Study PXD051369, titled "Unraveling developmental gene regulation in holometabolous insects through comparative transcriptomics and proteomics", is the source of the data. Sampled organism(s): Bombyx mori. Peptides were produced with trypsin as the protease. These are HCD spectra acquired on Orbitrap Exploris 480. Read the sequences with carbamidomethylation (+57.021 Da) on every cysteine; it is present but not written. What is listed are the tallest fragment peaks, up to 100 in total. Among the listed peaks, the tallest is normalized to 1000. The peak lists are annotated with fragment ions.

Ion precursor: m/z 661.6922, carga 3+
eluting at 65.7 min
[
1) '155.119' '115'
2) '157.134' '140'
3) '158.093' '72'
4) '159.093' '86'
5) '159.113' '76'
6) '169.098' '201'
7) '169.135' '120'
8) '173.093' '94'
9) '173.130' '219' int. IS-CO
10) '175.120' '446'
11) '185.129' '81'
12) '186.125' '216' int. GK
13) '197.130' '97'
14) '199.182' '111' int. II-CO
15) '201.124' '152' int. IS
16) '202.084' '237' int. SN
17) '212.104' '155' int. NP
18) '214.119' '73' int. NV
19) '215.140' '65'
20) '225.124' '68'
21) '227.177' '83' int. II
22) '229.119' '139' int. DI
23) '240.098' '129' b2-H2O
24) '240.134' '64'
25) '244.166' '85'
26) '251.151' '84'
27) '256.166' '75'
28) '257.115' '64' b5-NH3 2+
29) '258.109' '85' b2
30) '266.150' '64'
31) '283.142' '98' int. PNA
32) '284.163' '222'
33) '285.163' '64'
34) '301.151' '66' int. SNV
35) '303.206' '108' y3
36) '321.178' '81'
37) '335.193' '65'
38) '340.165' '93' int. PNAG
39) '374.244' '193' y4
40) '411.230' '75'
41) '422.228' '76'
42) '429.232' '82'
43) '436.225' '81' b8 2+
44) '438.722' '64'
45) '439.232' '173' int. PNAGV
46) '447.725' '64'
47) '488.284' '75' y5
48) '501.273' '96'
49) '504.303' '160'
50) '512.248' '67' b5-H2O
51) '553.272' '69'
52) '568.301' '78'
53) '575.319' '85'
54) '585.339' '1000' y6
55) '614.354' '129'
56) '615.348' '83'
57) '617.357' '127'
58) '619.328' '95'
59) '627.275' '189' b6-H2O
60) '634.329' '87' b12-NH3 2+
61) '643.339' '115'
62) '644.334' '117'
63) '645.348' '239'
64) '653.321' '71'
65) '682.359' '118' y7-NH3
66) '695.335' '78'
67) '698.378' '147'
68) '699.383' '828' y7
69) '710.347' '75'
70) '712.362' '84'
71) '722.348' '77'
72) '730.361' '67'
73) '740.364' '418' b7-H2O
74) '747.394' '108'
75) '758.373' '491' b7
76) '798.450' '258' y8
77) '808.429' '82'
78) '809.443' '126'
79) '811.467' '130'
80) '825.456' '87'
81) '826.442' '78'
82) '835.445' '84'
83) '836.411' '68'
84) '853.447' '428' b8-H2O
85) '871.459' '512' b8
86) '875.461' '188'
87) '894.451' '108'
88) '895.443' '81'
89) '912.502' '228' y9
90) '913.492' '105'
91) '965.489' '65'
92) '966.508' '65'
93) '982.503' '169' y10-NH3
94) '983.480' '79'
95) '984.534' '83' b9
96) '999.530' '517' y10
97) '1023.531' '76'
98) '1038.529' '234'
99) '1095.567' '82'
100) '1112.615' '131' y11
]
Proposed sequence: EQGKSDIIISNVNPNAGVK [very strong, 99%]
Calculated monoisotopic mass: 1982.0433 Da
Error: +5.8 ppm
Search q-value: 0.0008